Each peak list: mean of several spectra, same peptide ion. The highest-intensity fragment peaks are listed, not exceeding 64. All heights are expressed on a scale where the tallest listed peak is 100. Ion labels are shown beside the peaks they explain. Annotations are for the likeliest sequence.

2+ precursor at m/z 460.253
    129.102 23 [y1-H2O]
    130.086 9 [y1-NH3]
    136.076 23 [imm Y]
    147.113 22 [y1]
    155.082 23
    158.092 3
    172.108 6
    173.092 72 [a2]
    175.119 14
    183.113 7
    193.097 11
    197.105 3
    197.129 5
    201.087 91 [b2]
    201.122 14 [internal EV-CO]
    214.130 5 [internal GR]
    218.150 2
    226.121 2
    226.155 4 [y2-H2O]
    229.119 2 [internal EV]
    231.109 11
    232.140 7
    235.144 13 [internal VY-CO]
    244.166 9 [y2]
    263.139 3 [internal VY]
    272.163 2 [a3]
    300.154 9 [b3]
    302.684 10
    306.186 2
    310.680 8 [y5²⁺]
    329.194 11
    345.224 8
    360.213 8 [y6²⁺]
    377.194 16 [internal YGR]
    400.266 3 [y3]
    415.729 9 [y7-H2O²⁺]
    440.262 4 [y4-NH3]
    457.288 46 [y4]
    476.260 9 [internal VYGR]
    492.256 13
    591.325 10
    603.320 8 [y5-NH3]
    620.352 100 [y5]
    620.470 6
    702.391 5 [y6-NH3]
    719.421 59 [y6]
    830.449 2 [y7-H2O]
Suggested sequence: AEVYGRPK
Probability correct: 0.99
Formula: C41H66N12O12
Explained intensity: 79%
Backbone bonds with an ion: 6 of 7

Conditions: The sample under study is from Escherichia coli. The technique used to fragment the peptides was HCD.